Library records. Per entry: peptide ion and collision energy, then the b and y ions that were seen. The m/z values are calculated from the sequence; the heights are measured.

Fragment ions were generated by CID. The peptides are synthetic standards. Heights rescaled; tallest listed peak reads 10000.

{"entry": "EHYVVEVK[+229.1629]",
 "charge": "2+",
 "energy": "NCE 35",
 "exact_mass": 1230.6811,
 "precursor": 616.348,
 "ms2": [[267.109, 2000, "b2"], [376.276, 6802, "y1"], [401.765, 200, "y5++"], [430.172, 4600, "b3"], [475.344, 5000, "y2"], [483.297, 1600, "y6++"], [529.241, 4600, "b4"], [551.827, 1100, "y7++"], [604.387, 8501, "y3"], [628.309, 2600, "b5"], [703.455, 10000, "y4"], [757.352, 2400, "b6"], [802.524, 4399, "y5"], [856.420, 3000, "b7"], [965.587, 5601, "y6"]]}

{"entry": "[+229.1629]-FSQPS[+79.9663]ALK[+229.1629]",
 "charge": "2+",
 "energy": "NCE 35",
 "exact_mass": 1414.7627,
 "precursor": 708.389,
 "ms2": [[376.276, 4900, "y1"], [377.239, 2200, "b1"], [464.271, 1000, "b2"], [476.757, 200, "y6++"], [489.360, 1400, "y2"], [520.273, 300, "y7++"], [560.397, 3501, "y3"], [592.329, 10000, "b3"], [689.382, 600, "b4"], [727.395, 2900, "y4"], [824.448, 2900, "y5"], [856.380, 600, "b5"], [927.417, 300, "b6"], [952.507, 200, "y6"], [1039.539, 1300, "y7"], [1040.502, 1801, "b7"]]}

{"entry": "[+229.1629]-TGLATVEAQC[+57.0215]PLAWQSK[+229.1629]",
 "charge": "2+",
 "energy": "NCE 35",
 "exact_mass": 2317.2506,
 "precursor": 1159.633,
 "ms2": [[331.218, 208, "b1"], [376.276, 1459, "y1"], [388.239, 417, "b2"], [463.308, 1459, "y2"], [501.323, 2084, "b3"], [572.361, 2291, "b4"], [591.366, 2084, "y3"], [673.408, 2291, "b5"], [709.377, 625, "y10++"], [772.477, 2708, "b6"], [773.898, 1042, "y11++"], [777.446, 3542, "y4"], [848.483, 2291, "y5"], [873.956, 625, "y13++"], [901.519, 5415, "b7"], [961.567, 417, "y6"], [966.017, 1459, "y15++"], [972.556, 3125, "b8"], [1058.620, 6250, "y7"], [1100.615, 3542, "b9"], [1218.650, 3958, "y8"], [1260.646, 3958, "b10"], [1346.709, 2500, "y9"], [1417.746, 10000, "y10"], [1470.782, 1875, "b12"], [1541.819, 3333, "b13"], [1546.789, 3333, "y11"], [1645.857, 1250, "y12"], [1727.899, 1459, "b14"], [1746.905, 1666, "y13"], [1817.942, 625, "y14"], [1855.957, 833, "b15"], [1942.989, 625, "b16"]]}

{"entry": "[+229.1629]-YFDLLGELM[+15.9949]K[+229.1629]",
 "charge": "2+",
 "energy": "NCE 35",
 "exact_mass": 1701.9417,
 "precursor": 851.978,
 "ms2": [[376.276, 1100, "y1"], [393.234, 1300, "b1"], [523.311, 700, "y2"], [524.817, 200, "y7++"], [540.302, 1000, "b2"], [636.395, 1100, "y3"], [655.329, 10000, "b3"], [765.438, 600, "y4"], [768.413, 4099, "b4"], [822.459, 3101, "y5"], [881.497, 3401, "b5"], [935.543, 1100, "y6"], [938.518, 1000, "b6"], [1048.627, 4600, "y7"], [1067.561, 2500, "b7"], [1163.654, 900, "y8"], [1180.645, 1300, "b8"], [1310.723, 1000, "y9"], [1327.681, 500, "b9"]]}

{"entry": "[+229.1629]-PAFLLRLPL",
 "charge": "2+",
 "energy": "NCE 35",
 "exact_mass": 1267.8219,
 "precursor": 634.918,
 "ms2": [[229.155, 500, "y2"], [327.223, 100, "b1"], [342.239, 100, "y3"], [398.260, 500, "b2"], [464.303, 5098, "b6++"], [498.340, 1600, "y4"], [520.845, 1200, "b7++"], [545.328, 1500, "b3"], [569.371, 10000, "b8++"], [611.424, 600, "y5"], [658.413, 900, "b4"], [724.508, 500, "y6"], [771.497, 700, "b5"], [871.576, 700, "y7"], [927.598, 500, "b6"], [942.614, 300, "y8"], [1040.682, 1200, "b7"]]}

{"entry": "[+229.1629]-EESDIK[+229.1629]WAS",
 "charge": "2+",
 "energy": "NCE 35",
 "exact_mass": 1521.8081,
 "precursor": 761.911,
 "ms2": [[359.213, 900, "b1"], [417.258, 100, "y5++"], [474.771, 100, "y6++"], [488.255, 1500, "b2"], [518.287, 100, "y7++"], [575.287, 700, "b3"], [580.832, 4500, "b6++"], [582.809, 300, "y8++"], [673.871, 6401, "b7++"], [690.314, 9600, "b4"], [709.390, 10000, "b8++"], [720.424, 1600, "y4"], [803.398, 1000, "b5"], [833.508, 6499, "y5"], [948.535, 500, "y6"], [1035.567, 1600, "y7"], [1160.656, 200, "b6"], [1164.610, 1000, "y8"], [1346.736, 100, "b7"]]}

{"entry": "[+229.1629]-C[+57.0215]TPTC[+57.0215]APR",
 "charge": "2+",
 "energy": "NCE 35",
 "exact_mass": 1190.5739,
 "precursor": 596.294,
 "ms2": [[175.119, 1500, "y1"], [272.172, 1899, "y2"], [302.647, 200, "y5++"], [343.209, 1300, "y3"], [351.174, 200, "y6++"], [390.201, 6099, "b1"], [401.697, 300, "y7++"], [491.249, 5898, "b2"], [503.239, 900, "y4"], [604.287, 500, "y5"], [689.349, 2500, "b4"], [701.340, 10000, "y6"], [802.388, 7598, "y7"], [849.380, 4399, "b5"], [920.417, 9600, "b6"], [1017.469, 3601, "b7"]]}

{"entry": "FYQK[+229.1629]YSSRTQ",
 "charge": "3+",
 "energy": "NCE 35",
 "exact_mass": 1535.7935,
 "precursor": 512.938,
 "ms2": [[147.076, 100, "y1"], [248.124, 500, "y2"], [311.139, 2300, "b2"], [371.180, 200, "y6++"], [398.731, 7900, "b4++"], [404.225, 1400, "y3"], [439.198, 2000, "b3"], [480.263, 7100, "b5++"], [491.257, 8198, "y4"], [523.779, 1500, "b6++"], [549.809, 6001, "y7++"], [567.295, 400, "b7++"], [578.289, 5898, "y5"], [613.838, 10000, "y8++"], [645.346, 800, "b8++"], [695.869, 1600, "b9++"], [741.353, 4099, "y6"], [796.456, 200, "b4"]]}

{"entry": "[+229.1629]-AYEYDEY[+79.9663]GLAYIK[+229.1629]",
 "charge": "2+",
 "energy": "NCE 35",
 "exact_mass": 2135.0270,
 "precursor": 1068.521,
 "ms2": [[301.207, 200, "b1"], [376.276, 3701, "y1"], [447.287, 100, "y6++"], [464.271, 1400, "b2"], [489.360, 2700, "y2"], [593.313, 3601, "b3"], [652.423, 3301, "y3"], [723.460, 2700, "y4"], [756.377, 2200, "b4"], [836.544, 700, "y5"], [871.404, 10000, "b5"], [893.566, 2000, "y6"], [918.421, 200, "y12++"], [1000.446, 2700, "b6"], [1136.595, 1700, "y7"], [1243.476, 1300, "b7"], [1265.638, 700, "y8"], [1300.497, 1100, "b8"], [1380.665, 2300, "y9"], [1413.581, 2100, "b9"], [1484.618, 2600, "b10"], [1543.728, 2200, "y10"], [1647.682, 2300, "b11"], [1672.771, 300, "y11"], [1760.766, 2400, "b12"], [1835.834, 900, "y12"]]}